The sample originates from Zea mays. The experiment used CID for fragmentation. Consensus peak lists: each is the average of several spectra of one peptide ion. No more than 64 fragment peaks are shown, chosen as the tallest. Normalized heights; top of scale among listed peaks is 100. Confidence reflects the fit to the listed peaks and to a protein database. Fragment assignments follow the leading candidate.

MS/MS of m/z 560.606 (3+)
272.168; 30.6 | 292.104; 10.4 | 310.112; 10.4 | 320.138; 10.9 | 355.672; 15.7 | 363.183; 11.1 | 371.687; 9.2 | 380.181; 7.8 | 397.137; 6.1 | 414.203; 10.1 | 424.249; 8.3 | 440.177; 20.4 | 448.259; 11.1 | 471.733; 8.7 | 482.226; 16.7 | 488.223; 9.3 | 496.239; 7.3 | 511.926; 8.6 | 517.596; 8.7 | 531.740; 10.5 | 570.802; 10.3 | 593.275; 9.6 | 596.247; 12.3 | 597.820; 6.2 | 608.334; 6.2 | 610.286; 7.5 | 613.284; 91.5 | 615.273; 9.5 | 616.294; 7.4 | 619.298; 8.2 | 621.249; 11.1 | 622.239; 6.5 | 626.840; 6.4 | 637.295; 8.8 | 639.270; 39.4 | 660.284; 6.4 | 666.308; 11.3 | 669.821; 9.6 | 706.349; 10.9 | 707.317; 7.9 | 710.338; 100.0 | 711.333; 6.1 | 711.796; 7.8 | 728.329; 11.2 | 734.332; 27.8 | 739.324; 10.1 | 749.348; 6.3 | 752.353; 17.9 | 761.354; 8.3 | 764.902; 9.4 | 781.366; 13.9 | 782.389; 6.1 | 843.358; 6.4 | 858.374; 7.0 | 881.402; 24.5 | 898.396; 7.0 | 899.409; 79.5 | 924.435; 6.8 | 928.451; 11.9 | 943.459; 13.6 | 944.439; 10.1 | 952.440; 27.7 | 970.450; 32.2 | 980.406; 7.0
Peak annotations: 272.168: y_2, 613.284: y_5, 710.338: y_6, 355.672: y_6^2+, 781.366: y_7, 928.451: y_8, 639.270: b_6, 320.138: b_6^2+, 752.353: b_7, 899.409: b_8, 970.450: b_9, 596.247: y_5-NH3, 621.249: b_6-H2O, 734.332: b_7-H2O, 881.402: b_8-H2O, 952.440: b_9-H2O, 310.112: int. GHD, 397.137: int. SGHD, 711.333: y_6 isotope
Best match: ELSGHDIFAPPEDPR
Probability: 90%
Mods: none; Molecular formula: C74H110N20O25; Calculated mass: 1678.7951 Da; Share of listed intensity explained: 58%; Bond coverage: 6 of 14